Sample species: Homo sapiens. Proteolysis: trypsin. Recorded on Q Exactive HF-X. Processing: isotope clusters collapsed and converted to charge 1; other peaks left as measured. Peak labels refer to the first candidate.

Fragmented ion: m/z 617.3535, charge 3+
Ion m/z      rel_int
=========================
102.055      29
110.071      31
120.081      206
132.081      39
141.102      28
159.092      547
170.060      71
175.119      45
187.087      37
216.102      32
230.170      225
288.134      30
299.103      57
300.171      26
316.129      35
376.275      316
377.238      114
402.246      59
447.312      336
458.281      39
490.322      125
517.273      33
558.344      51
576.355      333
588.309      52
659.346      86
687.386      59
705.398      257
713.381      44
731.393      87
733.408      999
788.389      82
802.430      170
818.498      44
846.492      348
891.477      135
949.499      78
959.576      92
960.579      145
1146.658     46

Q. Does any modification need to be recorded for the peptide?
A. Reportable modification: yes; a TMT 6/10/11-plex tag on the N-terminus and a TMT 6/10/11-plex tag on K11.

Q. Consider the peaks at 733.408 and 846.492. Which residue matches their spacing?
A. The gap is 113.084, which matches leucine or isoleucine (L/I), residue mass 113.084.

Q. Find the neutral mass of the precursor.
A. The value is 1849.039 Da, the product of (m/z − 1.00728) and 3.

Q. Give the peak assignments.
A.
376.275 → y1 +K(+229.16)
447.312 → y2 +A
576.355 → y3 +E
705.398 → y4 +E
891.477 → y5 +W
377.238 → b1 +(+229.16)-F
490.322 → b2 +L
733.408 → b4 +QD
846.492 → b5 +I
959.576 → b6 +L
558.344 → y3-H2O
687.386 → y4-H2O
818.498 → a5
288.134 → internal WE-CO
300.171 → internal LW
316.129 → internal WE
102.055 → imm(E)
120.081 → imm(F)
159.092 → imm(W)
230.170 → whole tag

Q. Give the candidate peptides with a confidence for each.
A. (+229.16)-FLQDILWEEAK(+229.16) (very strong)

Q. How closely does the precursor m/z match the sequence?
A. The calculated m/z equals 617.3537; accordingly, the error equals -0.2 ppm.